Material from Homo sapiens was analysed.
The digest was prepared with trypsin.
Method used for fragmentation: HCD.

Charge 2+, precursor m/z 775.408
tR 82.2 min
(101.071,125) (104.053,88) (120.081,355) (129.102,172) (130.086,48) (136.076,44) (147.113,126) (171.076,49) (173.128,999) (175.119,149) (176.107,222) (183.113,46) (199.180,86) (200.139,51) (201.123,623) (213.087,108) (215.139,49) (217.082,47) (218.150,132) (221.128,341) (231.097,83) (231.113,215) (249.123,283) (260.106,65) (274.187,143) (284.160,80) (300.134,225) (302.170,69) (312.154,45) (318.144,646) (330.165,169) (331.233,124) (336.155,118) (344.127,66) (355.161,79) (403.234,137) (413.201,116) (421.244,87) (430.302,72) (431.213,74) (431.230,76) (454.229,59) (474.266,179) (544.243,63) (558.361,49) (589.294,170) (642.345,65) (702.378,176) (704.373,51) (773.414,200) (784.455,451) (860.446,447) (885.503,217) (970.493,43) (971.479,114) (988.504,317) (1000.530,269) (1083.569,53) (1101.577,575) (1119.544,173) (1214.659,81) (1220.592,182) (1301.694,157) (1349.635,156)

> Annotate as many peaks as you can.
147.113 -> y1 +K | 218.150 -> y2 +A | 331.233 -> y3 +L | 430.302 -> y4 +V | 558.361 -> y5 +Q | 784.455 -> y7 +PE | 885.503 -> y8 +T | 1000.530 -> y9 +D | 1101.577 -> y10 +T | 1214.659 -> y11 +I | 1301.694 -> y12 +S | 249.123 -> b2 +FT | 336.155 -> b3 +S | 129.102 -> y1-H2O | 130.086 -> y1-NH3 | 200.139 -> y2-H2O | 201.123 -> y2-NH3 | 1083.569 -> y10-H2O | 642.345 -> y12-H2O++ | 231.113 -> b2-H2O | 318.144 -> b3-H2O | 431.230 -> b4-H2O | 221.128 -> a2 | 215.139 -> int IT | 217.082 -> int TD | 284.160 -> int TSI-H2O | 302.170 -> int TSI | 312.154 -> int ITD-H2O | 330.165 -> int ITD | 355.161 -> int PEQ | 431.213 -> int ITDT | 454.229 -> int PEQV | 101.071 -> immonium Q | 120.081 -> immonium F

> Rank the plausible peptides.
FTSITDTPEQVLAK
Match confidence: 99%

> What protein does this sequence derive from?
Nebulin (NEB, P20929), residues 3671 to 3684.

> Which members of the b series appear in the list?
b2 and b3.

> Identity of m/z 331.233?
Identity of m/z 331.233: y3 - the last 3 residues (LAK), charge 1+.

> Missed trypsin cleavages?
No missed sites.